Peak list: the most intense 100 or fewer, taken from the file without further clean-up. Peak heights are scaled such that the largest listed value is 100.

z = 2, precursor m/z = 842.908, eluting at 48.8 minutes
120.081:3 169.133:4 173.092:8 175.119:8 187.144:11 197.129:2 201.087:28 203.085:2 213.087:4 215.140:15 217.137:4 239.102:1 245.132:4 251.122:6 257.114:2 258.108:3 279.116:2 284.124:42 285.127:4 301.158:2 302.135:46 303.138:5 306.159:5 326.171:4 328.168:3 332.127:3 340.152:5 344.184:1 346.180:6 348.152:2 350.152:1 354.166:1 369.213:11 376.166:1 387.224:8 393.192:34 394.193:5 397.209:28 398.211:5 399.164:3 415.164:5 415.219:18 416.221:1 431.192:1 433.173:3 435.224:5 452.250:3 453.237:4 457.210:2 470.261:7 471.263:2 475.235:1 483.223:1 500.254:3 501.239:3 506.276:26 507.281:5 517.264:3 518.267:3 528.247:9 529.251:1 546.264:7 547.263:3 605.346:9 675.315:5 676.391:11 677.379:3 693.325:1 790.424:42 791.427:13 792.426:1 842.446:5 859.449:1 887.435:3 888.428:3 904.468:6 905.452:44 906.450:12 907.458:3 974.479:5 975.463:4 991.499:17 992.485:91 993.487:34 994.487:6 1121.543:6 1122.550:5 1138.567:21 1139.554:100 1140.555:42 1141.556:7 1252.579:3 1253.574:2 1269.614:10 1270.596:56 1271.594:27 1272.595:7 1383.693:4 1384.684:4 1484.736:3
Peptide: AETLMFSN[Deamidated]NAVISMR [0.98]
Modifications: deamidation on N8; Chemical formula: C71H117N19O24S2; Taxon: Homo sapiens; Order not fixed by the main ion series: A1-E2, N9-A10
Fragment assignments: y10 at 1139.554 | y9 at 992.485 | y11 at 1270.596 | b3 at 302.135 | y8 at 905.452 | y7 at 790.424 | y10 isotope at 1140.555 | b3-H2O at 284.124 | y9 isotope at 993.487 | y3 at 393.192 | b2 at 201.087 | b4-H2O at 397.209 | y11 isotope at 1271.594 | y4 at 506.276 | b4 at 415.219 | TL internal at 215.140 | y7 isotope at 791.427 | y8 isotope at 906.450 | TL-CO internal at 187.144 | b5-H2O at 528.247 | y5 at 605.346 | y1 at 175.119 | a4 at 387.224 | a2 at 173.092 | y11 2nd isotope at 1272.595 | y10 2nd isotope at 1141.556 | b5 at 546.264 | y9 2nd isotope at 994.487 | TLM internal at 346.180 | MF-CO internal at 251.122 | y10-H2O at 1121.543 | y9-H2O at 974.479 | y10-H2O isotope at 1122.550 | y4 isotope at 507.281 | b4-H2O isotope at 398.211 | y3 isotope at 394.193 | y2 at 306.159 | b3 isotope at 303.138 | b6-H2O at 675.315 | ETL-H2O internal at 326.171 | LM-CO internal at 217.137 | b3-H2O isotope at 285.127 | y9-NH3 at 975.463 | LM internal at 245.132 | y11-H2O at 1252.579 | y8-H2O at 887.435 | a5 at 518.267 | y8 2nd isotope at 907.458 | b5 isotope at 547.263 | y13 at 1484.736 | TLM-H2O internal at 328.168 | immonium F at 120.081 | MF internal at 279.116 | y11-H2O isotope at 1253.574 | TL-H2O internal at 197.129 | b5-H2O isotope at 529.251 | b6 at 693.325 | ETL internal at 344.184 | y3-NH3 at 376.166 | b4 isotope at 416.221 | y7 2nd isotope at 792.426

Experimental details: Sampled organism(s): Homo sapiens. The protein sample was treated with trypsin for digestion. Fragmentation was done with HCD.